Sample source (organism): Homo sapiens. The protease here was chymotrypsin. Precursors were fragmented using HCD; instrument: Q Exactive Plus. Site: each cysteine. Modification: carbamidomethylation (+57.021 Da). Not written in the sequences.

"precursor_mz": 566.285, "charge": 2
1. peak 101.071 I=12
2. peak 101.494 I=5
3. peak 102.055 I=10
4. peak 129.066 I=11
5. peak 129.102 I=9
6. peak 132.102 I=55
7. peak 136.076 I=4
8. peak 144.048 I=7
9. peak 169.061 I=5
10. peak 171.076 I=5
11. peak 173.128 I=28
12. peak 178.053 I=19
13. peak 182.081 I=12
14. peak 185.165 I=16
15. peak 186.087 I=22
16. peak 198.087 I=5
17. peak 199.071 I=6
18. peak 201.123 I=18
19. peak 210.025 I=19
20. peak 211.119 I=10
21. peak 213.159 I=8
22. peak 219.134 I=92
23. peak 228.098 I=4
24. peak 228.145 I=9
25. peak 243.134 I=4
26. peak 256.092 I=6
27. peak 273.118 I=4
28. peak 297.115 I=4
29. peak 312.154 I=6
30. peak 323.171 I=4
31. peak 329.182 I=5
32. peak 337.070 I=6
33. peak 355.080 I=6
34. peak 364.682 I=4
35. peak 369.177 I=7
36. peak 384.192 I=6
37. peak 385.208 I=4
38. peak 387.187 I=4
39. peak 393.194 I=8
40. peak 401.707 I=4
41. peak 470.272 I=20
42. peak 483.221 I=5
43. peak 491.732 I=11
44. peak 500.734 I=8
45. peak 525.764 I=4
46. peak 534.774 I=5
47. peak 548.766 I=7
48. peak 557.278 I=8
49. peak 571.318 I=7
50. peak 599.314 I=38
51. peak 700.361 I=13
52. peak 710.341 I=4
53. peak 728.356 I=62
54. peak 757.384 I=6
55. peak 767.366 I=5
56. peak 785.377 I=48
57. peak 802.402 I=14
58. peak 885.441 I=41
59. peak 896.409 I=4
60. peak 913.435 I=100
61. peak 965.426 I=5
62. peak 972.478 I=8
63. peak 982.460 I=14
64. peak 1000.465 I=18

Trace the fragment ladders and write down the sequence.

In neutral form, the 2+ precursor at m/z 566.285 has a mass of 1130.555 Da.

b series, N-terminal residue first, counted from a proton (1.007):
b2 228.145: +227.138 = possibly A + R, or L/I + N, or Q + V
b4 470.272: +242.127 = possibly E + L/I, or K + N
b5 599.314: +129.042 = E
b6 728.356: +129.042 = E
b7 785.377: +57.021 = G
b8 913.435: +128.058 = Q
b9 1000.465: +87.030 = S
From: last b ion; to: whole peptide (MH+ - H2O); difference: 113.09 = L/I

So far the sequence reads (227.138 Da)(242.127 Da)EEGQSL, with masses in place of the unread parts. I and L are not distinguished.

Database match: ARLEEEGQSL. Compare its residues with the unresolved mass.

227.138: AR, 227.138 by calculation
242.127: LE, 242.127 by calculation
Total: 1130.557 Da calculated, 1130.555 Da from the precursor.

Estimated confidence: 99%
Labelled peaks: 101.07 = immonium Q, 102.06 = immonium E, 132.10 = y1, 186.09 = int(GQ), 201.12 = y2-H2O, 211.12 = b2-NH3, 219.13 = y2, 228.15 = b2, 243.13 = int(LE), 273.12 = int(GQS), 329.18 = y3-H2O, 364.68 = b6²⁺, 387.19 = y4-NH3, 393.19 = b7²⁺, 470.27 = b4, 491.73 = b9-H2O²⁺, 500.73 = b9²⁺, 557.28 = precursor-H2O²⁺, 571.32 = a5, 599.31 = b5, 700.36 = a6, 710.34 = b6-H2O, 728.36 = b6, 757.38 = a7, 767.37 = b7-H2O, 785.38 = b7, 885.44 = a8, 896.41 = b8-NH3, 913.44 = b8, 972.48 = a9, 982.46 = b9-H2O, 1000.47 = b9